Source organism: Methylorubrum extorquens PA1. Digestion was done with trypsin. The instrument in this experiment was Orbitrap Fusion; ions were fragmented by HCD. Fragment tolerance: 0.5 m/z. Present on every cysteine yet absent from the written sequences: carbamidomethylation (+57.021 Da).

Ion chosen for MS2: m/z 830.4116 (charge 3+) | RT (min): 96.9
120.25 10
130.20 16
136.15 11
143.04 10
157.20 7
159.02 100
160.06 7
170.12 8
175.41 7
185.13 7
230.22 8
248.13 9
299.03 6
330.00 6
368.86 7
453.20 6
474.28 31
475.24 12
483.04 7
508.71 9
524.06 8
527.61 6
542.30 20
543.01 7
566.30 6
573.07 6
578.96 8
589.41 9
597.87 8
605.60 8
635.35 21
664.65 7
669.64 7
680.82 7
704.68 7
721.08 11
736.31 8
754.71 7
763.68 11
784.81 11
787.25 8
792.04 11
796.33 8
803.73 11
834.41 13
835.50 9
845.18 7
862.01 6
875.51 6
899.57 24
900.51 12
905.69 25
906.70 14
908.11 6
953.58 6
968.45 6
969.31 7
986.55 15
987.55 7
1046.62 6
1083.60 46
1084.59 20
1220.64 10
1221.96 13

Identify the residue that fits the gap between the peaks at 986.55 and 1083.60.
It works out to 97.05, which fits proline (P) (residue mass 97.05).

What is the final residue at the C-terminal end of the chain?
Lysine, i.e. K.

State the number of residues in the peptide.
A total of 21 residues.

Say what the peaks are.
120.25 is imm(F) | 130.20 is y1-NH3 | 136.15 is imm(Y) | 159.02 is imm(W) | 230.22 is y2-H2O | 248.13 is y2 | 368.86 is y6++ | 474.28 is y4 | 475.24 is y4 M+1 | 542.30 is y9++ | 589.41 is y5 | 635.35 is y10++ | 736.31 is y6 | 763.68 is b7 | 796.33 is b14++ | 834.41 is b8 | 899.57 is y7 | 900.51 is y7 M+1 | 905.69 is b9 | 906.70 is b9 M+1 | 968.45 is y8-H2O | 986.55 is y8 | 987.55 is y8 M+1 | 1083.60 is y9 | 1084.59 is y9 M+1 | 1220.64 is b11

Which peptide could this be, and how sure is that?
{"NTIHLAIAAWEWPSYFDPETK": 0.99}

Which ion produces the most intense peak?
The ion at m/z 159.02 is imm(W), corresponding to the immonium ion of tryptophan.

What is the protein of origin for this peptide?
Branched-chain-amino-acid aminotransferase (ilvE, A0A1P8QTZ3), residues 115 to 135.

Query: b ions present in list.
b7, b8, b9, b11 and b14.